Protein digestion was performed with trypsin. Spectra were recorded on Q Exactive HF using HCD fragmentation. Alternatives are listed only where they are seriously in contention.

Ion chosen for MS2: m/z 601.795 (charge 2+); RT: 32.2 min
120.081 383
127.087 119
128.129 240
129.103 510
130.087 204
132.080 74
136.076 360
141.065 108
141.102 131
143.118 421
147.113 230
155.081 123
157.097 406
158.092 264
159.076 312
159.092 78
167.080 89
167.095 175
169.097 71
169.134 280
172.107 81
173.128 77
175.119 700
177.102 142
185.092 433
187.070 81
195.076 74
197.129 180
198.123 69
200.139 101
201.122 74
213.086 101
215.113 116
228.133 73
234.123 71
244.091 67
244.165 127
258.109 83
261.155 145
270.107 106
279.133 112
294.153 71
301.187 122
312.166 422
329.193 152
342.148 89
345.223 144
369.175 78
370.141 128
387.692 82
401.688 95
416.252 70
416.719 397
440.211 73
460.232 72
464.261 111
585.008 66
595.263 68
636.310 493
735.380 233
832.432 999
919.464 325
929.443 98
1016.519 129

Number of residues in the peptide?
Number of residues: 11.

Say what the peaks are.
175.119 y1 +R, 464.261 y4 +AAF, 636.310 y5 +D(cam), 735.380 y6 +V, 832.432 y7 +P, 416.719 y7(2+), 919.464 y8 +S, 460.232 y8(2+), 1016.519 y9 +P, 187.070 b2 +DA, 158.092 y1-17, 159.076 a2, 369.175 internal PVD(cam), 440.211 internal PVD(cam)A, 120.081 immonium F

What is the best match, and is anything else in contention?
DAPSPVD(cam)AAFR (very likely)